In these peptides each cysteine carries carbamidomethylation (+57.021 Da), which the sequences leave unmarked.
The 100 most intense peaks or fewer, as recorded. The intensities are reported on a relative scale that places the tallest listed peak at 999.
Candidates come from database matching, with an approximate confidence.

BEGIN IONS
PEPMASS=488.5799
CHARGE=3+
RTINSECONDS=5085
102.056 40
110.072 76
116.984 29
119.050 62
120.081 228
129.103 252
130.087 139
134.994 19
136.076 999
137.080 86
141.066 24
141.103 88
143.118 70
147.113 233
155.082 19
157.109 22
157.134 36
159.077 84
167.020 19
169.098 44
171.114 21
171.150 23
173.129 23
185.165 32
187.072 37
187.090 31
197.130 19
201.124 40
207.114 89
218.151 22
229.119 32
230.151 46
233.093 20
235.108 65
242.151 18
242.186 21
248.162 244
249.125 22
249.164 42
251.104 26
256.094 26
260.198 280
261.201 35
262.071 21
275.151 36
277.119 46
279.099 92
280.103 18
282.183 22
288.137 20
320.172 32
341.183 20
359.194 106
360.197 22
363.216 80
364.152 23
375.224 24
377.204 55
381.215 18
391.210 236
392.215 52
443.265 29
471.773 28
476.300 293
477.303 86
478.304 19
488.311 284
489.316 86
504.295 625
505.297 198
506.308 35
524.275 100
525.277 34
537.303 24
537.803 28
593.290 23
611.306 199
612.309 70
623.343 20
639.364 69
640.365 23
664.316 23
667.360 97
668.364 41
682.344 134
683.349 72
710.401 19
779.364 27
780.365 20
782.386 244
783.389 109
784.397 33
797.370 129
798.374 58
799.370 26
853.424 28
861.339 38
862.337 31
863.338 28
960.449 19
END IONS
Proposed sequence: RYALYDASFETK, probability 0.99
Modifications: none
Protein match: Destrin (DSTN, P60981)
Order taken from the database: R1-Y2
Annotated peaks: 102.056: immonium E, 120.081: immonium F, 129.103: y1-H2O, 130.087: y1-NH3, 136.076: immonium Y, 137.080: immonium Y isotope, 141.066: int AS-H2O, 147.113: y1, 159.077: int AS, 187.072: int DA, 207.114: int YA-CO, 230.151: y2-H2O, 235.108: int YA, 248.162: y2, 249.125: int FE-CO, 249.164: y2 isotope, 251.104: int YD-CO, 277.119: int FE, 279.099: int YD, 280.103: int YD isotope, 320.172: b2, 359.194: y3-H2O, 360.197: y3-H2O isotope, 363.216: a3, 364.152: int SFE, 377.204: y3, 391.210: b3, 392.215: b3 isotope, 476.300: a4, 477.303: a4 isotope, 478.304: a4 2nd isotope, 504.295: b4, 505.297: b4 isotope, 524.275: y4, 525.277: y4 isotope, 593.290: y5-H2O, 611.306: y5, 612.309: y5 isotope, 639.364: a5, 640.365: a5 isotope, 667.360: b5, 668.364: b5 isotope, 682.344: y6, 683.349: y6 isotope, 779.364: y7-H2O, 780.365: y7-H2O isotope, 782.386: b6, 783.389: b6 isotope, 784.397: b6 2nd isotope, 797.370: y7, 798.374: y7 isotope, 799.370: y7 2nd isotope, 853.424: b7

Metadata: Taxon: Homo sapiens. Note that fragmentation was by HCD.